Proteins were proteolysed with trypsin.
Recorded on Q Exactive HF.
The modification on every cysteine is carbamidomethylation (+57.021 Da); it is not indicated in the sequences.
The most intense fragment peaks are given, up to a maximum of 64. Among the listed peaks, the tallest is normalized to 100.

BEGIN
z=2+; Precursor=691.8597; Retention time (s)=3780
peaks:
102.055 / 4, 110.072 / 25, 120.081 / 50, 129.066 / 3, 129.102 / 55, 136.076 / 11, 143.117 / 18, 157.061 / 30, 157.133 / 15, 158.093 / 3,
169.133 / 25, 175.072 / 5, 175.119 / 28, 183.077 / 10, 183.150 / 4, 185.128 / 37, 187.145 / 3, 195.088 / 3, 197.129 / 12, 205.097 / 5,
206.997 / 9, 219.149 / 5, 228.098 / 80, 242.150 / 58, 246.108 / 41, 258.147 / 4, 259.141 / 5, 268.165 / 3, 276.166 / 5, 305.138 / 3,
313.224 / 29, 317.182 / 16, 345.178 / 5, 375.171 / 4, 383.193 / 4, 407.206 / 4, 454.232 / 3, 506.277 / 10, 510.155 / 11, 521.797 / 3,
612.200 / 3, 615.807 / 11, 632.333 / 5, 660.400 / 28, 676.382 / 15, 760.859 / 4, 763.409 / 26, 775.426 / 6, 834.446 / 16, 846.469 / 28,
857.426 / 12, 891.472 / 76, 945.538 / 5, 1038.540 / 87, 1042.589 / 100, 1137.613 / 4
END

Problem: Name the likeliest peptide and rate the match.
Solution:
1. SSAVFGASGLVMTR - 99%

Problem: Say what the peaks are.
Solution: [(1038.54, "y10"), (228.10, "b3-H2O"), (891.47, "y9"), (120.08, "immonium F"), (246.11, "b3"), (157.06, "b2-H2O"), (175.12, "y1"), (763.41, "y7"), (317.18, "a4"), (834.45, "y8"), (676.38, "y6"), (506.28, "y4"), (205.10, "int FG"), (276.17, "y2"), (345.18, "b4"), (259.14, "y2-NH3"), (175.07, "b2"), (407.21, "y3"), (1137.61, "y11"), (258.15, "int SAV"), (158.09, "y1-NH3"), (129.07, "int GA")]

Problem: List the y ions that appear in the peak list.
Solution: y1, y2, y3, y4, y6, y7, y8, y9, y10 and y11.